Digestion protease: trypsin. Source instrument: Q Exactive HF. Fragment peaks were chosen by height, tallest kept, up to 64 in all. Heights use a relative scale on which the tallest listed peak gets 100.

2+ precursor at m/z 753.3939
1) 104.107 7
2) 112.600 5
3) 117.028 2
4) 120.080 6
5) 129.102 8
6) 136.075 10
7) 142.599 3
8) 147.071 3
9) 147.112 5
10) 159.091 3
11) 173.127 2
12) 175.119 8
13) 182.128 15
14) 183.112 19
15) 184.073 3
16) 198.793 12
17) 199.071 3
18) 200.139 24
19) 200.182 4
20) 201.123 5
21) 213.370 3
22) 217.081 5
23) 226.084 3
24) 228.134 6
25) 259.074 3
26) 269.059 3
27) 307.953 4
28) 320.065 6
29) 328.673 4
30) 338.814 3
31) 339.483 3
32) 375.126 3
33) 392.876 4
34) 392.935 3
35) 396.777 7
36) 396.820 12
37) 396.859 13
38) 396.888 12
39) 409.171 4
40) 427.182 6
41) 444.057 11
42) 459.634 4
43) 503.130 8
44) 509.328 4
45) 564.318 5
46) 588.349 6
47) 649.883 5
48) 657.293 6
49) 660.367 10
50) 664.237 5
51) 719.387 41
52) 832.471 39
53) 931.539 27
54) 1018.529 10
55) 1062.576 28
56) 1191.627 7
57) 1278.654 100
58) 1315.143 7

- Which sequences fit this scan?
  QVSEMVLMQTALR
P(correct): 0.99

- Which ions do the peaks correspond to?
  175.119 y1 | 588.349 y5 | 719.387 y6 | 832.471 y7 | 931.539 y8 | 1062.576 y9 | 1191.627 y10 | 1278.654 y11 | 228.134 b2 | 427.182 b4-NH3 | 657.293 b6-NH3 | 200.139 a2 | 199.071 internal-SE-H2O | 217.081 internal-SE